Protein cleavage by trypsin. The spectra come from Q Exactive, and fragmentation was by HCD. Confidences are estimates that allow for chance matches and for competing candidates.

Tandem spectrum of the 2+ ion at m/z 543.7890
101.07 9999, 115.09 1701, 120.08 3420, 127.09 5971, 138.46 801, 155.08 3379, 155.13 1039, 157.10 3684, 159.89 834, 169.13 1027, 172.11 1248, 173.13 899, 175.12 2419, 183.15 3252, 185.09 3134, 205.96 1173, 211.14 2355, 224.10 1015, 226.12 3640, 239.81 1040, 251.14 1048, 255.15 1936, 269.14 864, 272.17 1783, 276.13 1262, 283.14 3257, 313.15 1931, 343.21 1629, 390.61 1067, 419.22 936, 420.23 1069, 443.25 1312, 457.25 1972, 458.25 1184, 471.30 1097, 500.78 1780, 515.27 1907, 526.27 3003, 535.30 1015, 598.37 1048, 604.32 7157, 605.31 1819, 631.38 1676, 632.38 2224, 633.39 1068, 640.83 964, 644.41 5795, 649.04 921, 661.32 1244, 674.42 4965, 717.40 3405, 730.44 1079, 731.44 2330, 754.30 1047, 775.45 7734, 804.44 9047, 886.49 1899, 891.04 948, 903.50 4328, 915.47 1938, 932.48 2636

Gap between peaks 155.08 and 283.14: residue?
Subtraction gives 128.06, which matches the residue mass of glutamine (Q) (128.06).

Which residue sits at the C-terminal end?
That is arginine (R).

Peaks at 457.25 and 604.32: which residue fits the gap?
Gap: 147.07 | Match: phenylalanine (F) | Residue mass: 147.07

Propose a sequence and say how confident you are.
GPQSLFNAPR (prob. 99%)

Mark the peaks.
175.12 y1 | 272.17 y2 | 343.21 y3 | 457.25 y4 | 604.32 y5 | 717.40 y6 | 804.44 y7 | 932.48 y8 | 515.27 y9^2 | 155.08 b2 | 283.14 b3 | 915.47 y8-NH3 | 127.09 a2 | 255.15 a3 | 313.15 int PQS | 101.07 Q immonium | 120.08 F immonium

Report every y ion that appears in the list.
y1, y2, y3, y4, y5, y6, y7, y8 and y9.

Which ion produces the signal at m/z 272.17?
m/z 272.17 = y2; the last 2 residues (PR), charge 1+.